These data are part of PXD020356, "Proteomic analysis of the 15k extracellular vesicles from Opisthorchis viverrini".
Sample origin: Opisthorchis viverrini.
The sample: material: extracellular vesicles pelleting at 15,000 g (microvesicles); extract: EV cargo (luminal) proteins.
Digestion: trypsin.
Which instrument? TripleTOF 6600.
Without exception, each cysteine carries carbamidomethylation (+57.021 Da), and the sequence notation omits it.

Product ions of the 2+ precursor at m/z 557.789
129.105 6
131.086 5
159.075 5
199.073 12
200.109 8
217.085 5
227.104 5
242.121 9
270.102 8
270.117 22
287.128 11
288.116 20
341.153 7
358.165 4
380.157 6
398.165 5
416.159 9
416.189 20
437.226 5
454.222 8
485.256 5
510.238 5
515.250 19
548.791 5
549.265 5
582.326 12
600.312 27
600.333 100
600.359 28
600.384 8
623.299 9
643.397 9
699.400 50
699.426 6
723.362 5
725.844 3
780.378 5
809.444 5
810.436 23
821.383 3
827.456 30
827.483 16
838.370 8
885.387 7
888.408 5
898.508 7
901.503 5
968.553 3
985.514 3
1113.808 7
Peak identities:
* 159.075 = int(SA)
* 199.073 = b2-H2O
* 217.085 = b2
* 288.116 = b3
* 398.165 = b4-H2O
* 515.250 = b5
* 548.791 = prec-H2O++
* 582.326 = y5-H2O
* 600.333 = y5
* 699.400 = y6
* 809.444 = y7-H2O
* 810.436 = y7-NH3
* 827.456 = y7
* 838.370 = b8-NH3
* 898.508 = y8
* 985.514 = y9
Best match: (+42.01)-SSAQVPENLK
Estimated probability: 99%
Modifications: acetylation on the N-terminus | Backbone bonds with an ion: 5 of 9 | Organism: Opisthorchis viverrini | Stretches of unproven order: P6-K10